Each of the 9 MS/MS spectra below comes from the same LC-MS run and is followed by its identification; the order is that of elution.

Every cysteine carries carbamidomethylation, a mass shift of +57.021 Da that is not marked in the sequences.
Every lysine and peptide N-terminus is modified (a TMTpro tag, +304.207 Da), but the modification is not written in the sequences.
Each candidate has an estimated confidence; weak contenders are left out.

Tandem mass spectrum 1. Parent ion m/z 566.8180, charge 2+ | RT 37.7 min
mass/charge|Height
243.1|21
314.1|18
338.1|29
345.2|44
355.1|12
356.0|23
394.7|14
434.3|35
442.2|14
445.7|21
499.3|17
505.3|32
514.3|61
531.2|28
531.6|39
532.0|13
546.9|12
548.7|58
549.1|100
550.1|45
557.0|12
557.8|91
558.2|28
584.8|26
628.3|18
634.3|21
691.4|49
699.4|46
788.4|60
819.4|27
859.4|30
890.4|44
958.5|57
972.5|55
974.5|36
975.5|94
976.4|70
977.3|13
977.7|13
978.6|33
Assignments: [(345.2, "y3 +AVR"), (531.2, "y5 +GE"), (628.3, "y6 +P"), (699.4, "y7 +A"), (434.3, "b1 +E"), (505.3, "b2 +A"), (788.4, "b5 +PGE"), (859.4, "b6 +A"), (958.5, "b7 +V"), (557.8, "p-H2O++")]
Proposed sequence: EAPGEAVR
Confidence: secure

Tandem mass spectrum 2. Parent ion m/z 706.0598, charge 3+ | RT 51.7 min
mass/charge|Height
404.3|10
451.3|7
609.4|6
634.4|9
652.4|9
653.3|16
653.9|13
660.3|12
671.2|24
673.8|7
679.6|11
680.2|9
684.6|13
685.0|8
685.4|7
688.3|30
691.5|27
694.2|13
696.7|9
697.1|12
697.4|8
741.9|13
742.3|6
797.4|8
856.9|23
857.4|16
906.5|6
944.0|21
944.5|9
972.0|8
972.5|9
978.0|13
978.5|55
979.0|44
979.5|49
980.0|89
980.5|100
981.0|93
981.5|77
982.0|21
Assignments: [(451.3, "y1 +K"), (609.4, "y3 +GT"), (797.4, "y5 +ST"), (741.9, "y11++"), (856.9, "y13++ +TE"), (404.3, "b1 +V"), (634.4, "b3 +TE"), (660.3, "b9++")]
Proposed sequence: VTEACANLRSTGTK
Confidence: probable

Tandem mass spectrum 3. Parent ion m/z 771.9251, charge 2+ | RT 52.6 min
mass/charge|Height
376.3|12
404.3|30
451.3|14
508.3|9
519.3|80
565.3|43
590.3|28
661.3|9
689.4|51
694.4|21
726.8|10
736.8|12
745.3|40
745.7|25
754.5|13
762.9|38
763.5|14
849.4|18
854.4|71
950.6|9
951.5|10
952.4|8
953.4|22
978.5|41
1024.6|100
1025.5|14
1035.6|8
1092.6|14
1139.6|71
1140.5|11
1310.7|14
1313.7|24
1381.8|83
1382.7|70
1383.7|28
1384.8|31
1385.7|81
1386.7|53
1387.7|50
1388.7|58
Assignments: [(451.3, "y1 +K"), (508.3, "y2 +G"), (565.3, "y3 +G"), (694.4, "y4 +E"), (854.4, "y5 +C"), (953.4, "y6 +V"), (1024.6, "y7 +A"), (1139.6, "y8 +D"), (404.3, "b1 +V"), (519.3, "b2 +D"), (590.3, "b3 +A"), (689.4, "b4 +V"), (849.4, "b5 +C"), (978.5, "b6 +E"), (1035.6, "b7 +G"), (1092.6, "b8 +G"), (376.3, "a1"), (762.9, "p-H2O++"), (1025.5, "y7 isotope"), (1140.5, "y8 isotope")]
Proposed sequence: VDAVCEGGK
Confidence: secure

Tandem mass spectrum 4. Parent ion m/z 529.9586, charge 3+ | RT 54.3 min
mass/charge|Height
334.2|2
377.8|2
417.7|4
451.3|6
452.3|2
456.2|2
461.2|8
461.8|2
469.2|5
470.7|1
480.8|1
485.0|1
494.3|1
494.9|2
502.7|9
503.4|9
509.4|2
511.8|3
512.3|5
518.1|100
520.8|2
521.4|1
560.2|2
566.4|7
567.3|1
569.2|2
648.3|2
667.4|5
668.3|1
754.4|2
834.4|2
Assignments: [(451.3, "y1 +K"), (566.4, "y2 +D"), (667.4, "y3 +T"), (754.4, "y4 +S"), (377.8, "y4++"), (648.3, "b4"), (834.4, "b5 +W"), (417.7, "b5++"), (461.2, "b6++ +S"), (511.8, "b7++ +T"), (502.7, "b7-H2O++"), (452.3, "y1 isotope"), (567.3, "y2 isotope"), (668.3, "y3 isotope")]
Proposed sequence: AGTNWSTDK
Confidence: probable

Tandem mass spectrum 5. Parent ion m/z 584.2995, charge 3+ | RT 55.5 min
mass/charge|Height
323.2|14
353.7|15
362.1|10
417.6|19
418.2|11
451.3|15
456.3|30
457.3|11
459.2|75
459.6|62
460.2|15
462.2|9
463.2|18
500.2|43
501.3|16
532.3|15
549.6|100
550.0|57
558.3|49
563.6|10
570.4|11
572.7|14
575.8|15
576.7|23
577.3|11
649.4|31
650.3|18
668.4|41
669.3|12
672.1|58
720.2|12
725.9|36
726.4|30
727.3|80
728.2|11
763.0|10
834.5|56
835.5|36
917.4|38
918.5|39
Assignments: [(456.3, "y4"), (570.4, "y5 +N"), (917.4, "y8 +PSY"), (459.2, "y8++"), (463.2, "b2 +SA"), (649.4, "b3 +W"), (834.5, "b5 +GQ"), (457.3, "y4 isotope"), (650.3, "b3 isotope"), (835.5, "b5 isotope")]
Proposed sequence: SAWGQPSYNPPSR
Confidence: probable

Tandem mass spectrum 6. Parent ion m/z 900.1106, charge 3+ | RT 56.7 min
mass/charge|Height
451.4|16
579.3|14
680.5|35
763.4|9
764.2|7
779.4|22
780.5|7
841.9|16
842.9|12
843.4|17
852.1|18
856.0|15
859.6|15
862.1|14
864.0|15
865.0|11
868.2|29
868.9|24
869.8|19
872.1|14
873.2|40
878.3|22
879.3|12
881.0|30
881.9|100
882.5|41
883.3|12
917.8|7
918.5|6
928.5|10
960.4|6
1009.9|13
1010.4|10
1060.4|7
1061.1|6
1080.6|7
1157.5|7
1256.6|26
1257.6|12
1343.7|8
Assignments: [(451.4, "y1 +K"), (579.3, "y2 +Q"), (680.5, "y3 +T"), (779.4, "y4 +V"), (1080.6, "y7 +DGE"), (1157.5, "b8"), (1256.6, "b9 +V"), (1343.7, "b10 +S"), (960.4, "b16++"), (1009.9, "b17++ +V"), (1060.4, "b18++ +T"), (780.5, "y4 isotope"), (1257.6, "b9 isotope")]
Proposed sequence: AASSYDEEVSSSTDGEVTQK
Confidence: probable

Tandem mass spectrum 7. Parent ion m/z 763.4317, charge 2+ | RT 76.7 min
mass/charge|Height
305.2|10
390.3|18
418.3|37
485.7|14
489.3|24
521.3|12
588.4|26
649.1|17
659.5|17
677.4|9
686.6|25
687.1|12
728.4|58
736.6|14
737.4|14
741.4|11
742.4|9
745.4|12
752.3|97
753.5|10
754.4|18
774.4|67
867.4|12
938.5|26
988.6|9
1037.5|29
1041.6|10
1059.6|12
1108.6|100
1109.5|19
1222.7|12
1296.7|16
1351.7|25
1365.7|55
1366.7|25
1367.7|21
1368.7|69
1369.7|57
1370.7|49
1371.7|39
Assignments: [(752.3, "y6"), (867.4, "y7 +D"), (938.5, "y8 +A"), (1037.5, "y9 +V"), (1108.6, "y10 +A"), (418.3, "b1 +I"), (489.3, "b2 +A"), (588.4, "b3 +V"), (659.5, "b4 +A"), (774.4, "b5 +D"), (988.6, "b7 +LT"), (1059.6, "b8 +A"), (1222.7, "b9 +Y"), (1351.7, "b10 +E"), (521.3, "y4-NH3"), (1041.6, "b8-H2O"), (390.3, "a1"), (754.4, "p-H2O++"), (753.5, "y6 isotope"), (1109.5, "y10 isotope")]
Proposed sequence: IAVADLTAYER
Confidence: secure

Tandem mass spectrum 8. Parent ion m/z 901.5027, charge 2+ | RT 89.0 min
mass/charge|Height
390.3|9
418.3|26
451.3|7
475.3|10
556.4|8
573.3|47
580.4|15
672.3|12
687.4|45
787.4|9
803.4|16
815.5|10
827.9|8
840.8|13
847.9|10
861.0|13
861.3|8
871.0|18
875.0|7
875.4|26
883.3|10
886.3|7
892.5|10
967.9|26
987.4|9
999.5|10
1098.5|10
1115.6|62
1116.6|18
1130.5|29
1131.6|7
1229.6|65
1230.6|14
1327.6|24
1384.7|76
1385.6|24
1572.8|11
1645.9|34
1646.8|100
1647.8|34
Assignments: [(573.3, "y5"), (672.3, "y6 +V"), (803.4, "y7 +M"), (987.4, "y9 +AL"), (1115.6, "y10 +Q"), (1230.6, "y11 +D"), (1327.6, "y12 +P"), (1384.7, "y13 +G"), (418.3, "b1 +L"), (475.3, "b2 +G"), (687.4, "b4 +PD"), (815.5, "b5 +Q"), (886.3, "b6 +A"), (999.5, "b7 +L"), (1130.5, "b8 +M"), (1229.6, "b9 +V"), (1098.5, "y10-NH3"), (390.3, "a1"), (787.4, "a5"), (892.5, "p-H2O++"), (1116.6, "y10 isotope"), (1131.6, "b8 isotope"), (1385.6, "y13 isotope")]
Proposed sequence: LGPDQALMVPIGMR
Confidence: secure

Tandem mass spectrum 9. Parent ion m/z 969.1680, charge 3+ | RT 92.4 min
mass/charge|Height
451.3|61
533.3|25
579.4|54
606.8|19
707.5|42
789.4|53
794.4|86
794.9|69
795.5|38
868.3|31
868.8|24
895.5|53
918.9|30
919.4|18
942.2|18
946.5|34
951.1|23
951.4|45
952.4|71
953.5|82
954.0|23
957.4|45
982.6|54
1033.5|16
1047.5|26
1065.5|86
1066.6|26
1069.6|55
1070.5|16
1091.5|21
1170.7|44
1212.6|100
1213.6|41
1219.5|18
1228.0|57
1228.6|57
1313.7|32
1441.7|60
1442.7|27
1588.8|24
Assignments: [(451.3, "y1 +K"), (579.4, "y2 +Q"), (707.5, "y3 +Q"), (794.4, "y4 +S"), (895.5, "y5 +T"), (982.6, "y6 +S"), (1069.6, "y7 +S"), (1170.7, "y8 +T"), (789.4, "b5"), (952.4, "b6 +Y"), (1065.5, "b7 +L"), (533.3, "b7++"), (1212.6, "b8 +F"), (606.8, "b8++"), (1313.7, "b9 +T"), (1441.7, "b10 +Q"), (1588.8, "b11 +F"), (794.9, "b11++"), (868.3, "b12++ +M[Oxidation]"), (918.9, "b13++ +T"), (1228.6, "b19++"), (953.5, "b14-H2O++"), (1047.5, "b16-H2O++ or b7-H2O"), (1091.5, "b17-H2O++ or b17-NH3++"), (1219.5, "b19-H2O++ or b19-NH3++"), (1066.6, "b7 isotope"), (1070.5, "y7 isotope"), (1213.6, "b8 isotope"), (1442.7, "b10 isotope")]
Proposed sequence: NLDAAYLFTQFM[Oxidation]TSSTSQQK
Confidence: secure

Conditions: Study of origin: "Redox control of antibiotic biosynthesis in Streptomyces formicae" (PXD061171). The sample was taken from Streptomyces formicae. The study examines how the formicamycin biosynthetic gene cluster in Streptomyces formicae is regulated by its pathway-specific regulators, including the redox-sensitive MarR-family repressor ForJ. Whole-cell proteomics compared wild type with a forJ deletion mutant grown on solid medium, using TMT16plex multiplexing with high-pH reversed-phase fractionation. Conditions of this sample: material: whole-cell biomass; medium: SFM agar; time: 5 days growth. Enzymatic digestion was performed using trypsin. Instrument: Orbitrap Eclipse, CID. Low-resolution MS/MS; allow 0.5 m/z on fragment masses.